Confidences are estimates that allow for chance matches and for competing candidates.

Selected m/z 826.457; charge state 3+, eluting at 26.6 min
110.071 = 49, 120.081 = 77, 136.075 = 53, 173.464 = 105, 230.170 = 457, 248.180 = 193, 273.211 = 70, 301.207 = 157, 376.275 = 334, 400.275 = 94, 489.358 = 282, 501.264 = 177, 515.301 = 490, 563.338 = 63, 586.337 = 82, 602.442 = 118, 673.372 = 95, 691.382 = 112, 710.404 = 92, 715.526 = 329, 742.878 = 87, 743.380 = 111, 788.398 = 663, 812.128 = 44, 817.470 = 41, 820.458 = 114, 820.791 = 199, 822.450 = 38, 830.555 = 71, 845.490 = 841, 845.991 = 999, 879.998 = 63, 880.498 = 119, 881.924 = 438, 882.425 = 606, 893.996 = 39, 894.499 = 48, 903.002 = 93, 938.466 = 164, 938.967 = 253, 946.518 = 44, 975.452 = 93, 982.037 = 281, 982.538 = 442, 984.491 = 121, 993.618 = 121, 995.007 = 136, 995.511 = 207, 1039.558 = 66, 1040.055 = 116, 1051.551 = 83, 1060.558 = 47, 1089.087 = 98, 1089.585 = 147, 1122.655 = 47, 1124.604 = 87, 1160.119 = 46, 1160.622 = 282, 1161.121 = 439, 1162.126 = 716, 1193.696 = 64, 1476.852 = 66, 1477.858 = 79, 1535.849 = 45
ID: [TMT6plex]-AVDASN[Deamidated]GRPSVAEYDLILK[TMT6plex], 0.99
Theoretical neutral mass: 2476.3579 Da; Share of listed intensity explained: 78%; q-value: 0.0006; Protein's organism: Chaetomium thermophilum
Assigned peaks: y_1 at 376.275, y_2 at 489.358, y_3 at 602.442, y_4 at 715.526, y_5 at 830.555, y_6 at 993.618, y_7 at 1122.655, y_8 at 1193.696, y_11 at 1476.852, y_13++ at 845.490, y_14++ at 903.002, y_15++ at 946.518, y_16++ at 982.037, y_17++ at 1039.558, y_18++ at 1089.087, b_1 at 301.207, b_2 at 400.275, b_3 at 515.301, b_4 at 586.337, b_5 at 673.372, b_6 at 788.398, b_8++ at 501.264, b_13++ at 742.878, b_15++ at 881.924, b_16++ at 938.466, b_17++ at 995.007, b_18++ at 1051.551, y_14-H2O++ at 893.996, b_8-NH3 at 984.491, a_1 at 273.211, precursor-H2O+++ at 820.458, imm. Y at 136.075, tag ion at 230.170, b_13++ 13C at 743.380, precursor-H2O+++ 13C at 820.791, y_13++ 13C at 845.991, b_15++ 13C at 882.425, y_14-H2O++ 13C at 894.499, b_16++ 13C at 938.967, y_16++ 13C at 982.538, b_17++ 13C at 995.511, y_17++ 13C at 1040.055, y_18++ 13C at 1089.585, y_11 13C at 1477.858

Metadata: Organism(s): Thermochaetoides thermophila. Sample conditions: strain: CGMCC 3.17990; material: mycelium; medium: CCM medium; time: 3 days growth; temperature: 30, 50 and 55 °C mixed in one TMT set; fraction: 15. Enzyme used for proteolysis: trypsin. Instrument = Q Exactive Plus; fragmentation = HCD.